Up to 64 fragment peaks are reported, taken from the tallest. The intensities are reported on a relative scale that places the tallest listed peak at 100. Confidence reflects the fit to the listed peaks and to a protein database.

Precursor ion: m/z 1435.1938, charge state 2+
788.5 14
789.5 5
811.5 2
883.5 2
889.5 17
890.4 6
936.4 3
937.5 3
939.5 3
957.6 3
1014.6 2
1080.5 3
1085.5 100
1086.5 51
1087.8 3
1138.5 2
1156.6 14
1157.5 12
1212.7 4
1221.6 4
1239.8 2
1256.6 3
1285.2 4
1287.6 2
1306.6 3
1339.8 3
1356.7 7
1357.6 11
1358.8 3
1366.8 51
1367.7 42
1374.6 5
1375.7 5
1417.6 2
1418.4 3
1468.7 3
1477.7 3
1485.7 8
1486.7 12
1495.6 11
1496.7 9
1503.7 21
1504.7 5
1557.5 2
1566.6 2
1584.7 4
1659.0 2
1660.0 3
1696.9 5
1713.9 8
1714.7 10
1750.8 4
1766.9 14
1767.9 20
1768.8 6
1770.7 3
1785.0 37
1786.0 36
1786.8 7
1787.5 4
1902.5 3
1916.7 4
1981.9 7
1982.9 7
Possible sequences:
  SLTVENFYEQYEPLAPVTPSEAEQK: highly likely, 90%
Modifications: none | Chemical formula: C129H193N29O45 | Theoretical neutral mass: 2868.3705 Da | Intensity explained: 83% | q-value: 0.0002 | Measured neutral mass: 2868.373 Da
Assignments:
788.5 14 y7
789.5 5 y7 iso1
811.5 2 unassigned
883.5 2 unassigned
889.5 17 y8
890.4 6 y8 iso1
936.4 3 b8-H2O
937.5 3 b8-NH3
939.5 3 unassigned
957.6 3 unassigned
1014.6 2 unassigned
1080.5 3 unassigned
1085.5 100 y10
1086.5 51 y10 iso1
1087.8 3 unassigned
1138.5 2 y11-H2O
1156.6 14 y11
1157.5 12 y11 iso1
1212.7 4 unassigned
1221.6 4 unassigned
1239.8 2 unassigned
1256.6 3 unassigned
1285.2 4 unassigned
1287.6 2 unassigned
1306.6 3 unassigned
1339.8 3 unassigned
1356.7 7 b11-H2O
1357.6 11 b11-NH3
1358.8 3 b11-NH3 iso1
1366.8 51 y13
1367.7 42 y13 iso1
1374.6 5 b11
1375.7 5 unassigned
1417.6 2 unassigned
1418.4 3 unassigned
1468.7 3 unassigned
1477.7 3 y14-H2O
1485.7 8 b12-H2O
1486.7 12 b12-NH3
1495.6 11 y14
1496.7 9 y14 iso1
1503.7 21 b12
1504.7 5 b12 iso1
1557.5 2 unassigned
1566.6 2 unassigned
1584.7 4 unassigned
1659.0 2 y15
1660.0 3 y15 iso1
1696.9 5 b14-NH3
1713.9 8 b14
1714.7 10 b14 iso1
1750.8 4 unassigned
1766.9 14 b15-H2O
1767.9 20 b15-NH3
1768.8 6 unassigned
1770.7 3 unassigned
1785.0 37 b15
1786.0 36 b15 iso1
1786.8 7 unassigned
1787.5 4 unassigned
1902.5 3 unassigned
1916.7 4 unassigned
1981.9 7 unassigned
1982.9 7 unassigned

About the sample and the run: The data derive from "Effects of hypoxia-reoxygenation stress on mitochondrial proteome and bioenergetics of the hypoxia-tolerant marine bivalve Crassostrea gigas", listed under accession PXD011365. The material is from Magallana gigas. The sample: material: gill mitochondria; extract: phosphoprotein-enriched mitochondrial proteins. Proteins were subjected to digestion with trypsin. Fragment tolerance: 0.5 m/z.